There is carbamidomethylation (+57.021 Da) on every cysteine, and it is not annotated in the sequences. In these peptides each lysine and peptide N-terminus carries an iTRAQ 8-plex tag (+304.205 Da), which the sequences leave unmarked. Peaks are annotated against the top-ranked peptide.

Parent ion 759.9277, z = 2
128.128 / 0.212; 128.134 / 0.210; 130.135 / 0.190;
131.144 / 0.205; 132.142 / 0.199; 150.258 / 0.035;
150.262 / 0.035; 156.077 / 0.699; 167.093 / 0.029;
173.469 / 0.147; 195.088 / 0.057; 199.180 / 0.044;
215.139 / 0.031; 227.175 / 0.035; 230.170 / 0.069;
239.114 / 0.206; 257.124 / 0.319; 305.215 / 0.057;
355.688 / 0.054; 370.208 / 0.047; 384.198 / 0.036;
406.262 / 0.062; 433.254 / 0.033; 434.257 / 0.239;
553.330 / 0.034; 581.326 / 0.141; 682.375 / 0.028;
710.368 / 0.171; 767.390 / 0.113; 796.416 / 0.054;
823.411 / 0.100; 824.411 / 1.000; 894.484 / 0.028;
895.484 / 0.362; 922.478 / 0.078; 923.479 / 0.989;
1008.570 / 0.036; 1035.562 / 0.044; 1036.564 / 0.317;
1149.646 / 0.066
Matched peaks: y1 +H (156.08) | y2 +T (257.12) | y3 +I (370.21) | b1 +E (434.26) | b2 +F (581.33) | b3 +E (710.37) | b4 +G (767.39) | b5 +G (824.41) | b6 +V (923.48) | b7 +I (1036.56) | b8 +I (1149.65) | y2-H2O (239.11) | a1 (406.26) | a2 (553.33) | a3 (682.38) | a5 (796.42) | a6 (895.48) | a7 (1008.57) | internal II-CO (199.18) | internal IT (215.14) | internal II (227.18) | cleaved tag (305.22)
Best hit: EFEGGVIIITH (confidence 0.99)
Chemical formula: C63[13C]7H111N16[15N]O20 | Calculated monoisotopic mass: 1517.8396 Da | Error: +0.8 ppm | Bonds covered: 10 of 10 | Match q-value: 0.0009 | From protein: Elongation factor 3A (YEF3, P16521) | Taxon: Saccharomyces cerevisiae | Specificity: one end was not made by the enzyme | Order taken from the database: none

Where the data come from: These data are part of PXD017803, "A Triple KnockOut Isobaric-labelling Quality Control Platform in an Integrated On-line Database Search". The sample was sourced from Saccharomyces cerevisiae. The protease used was trypsin. The spectra were recorded with HCD fragmentation.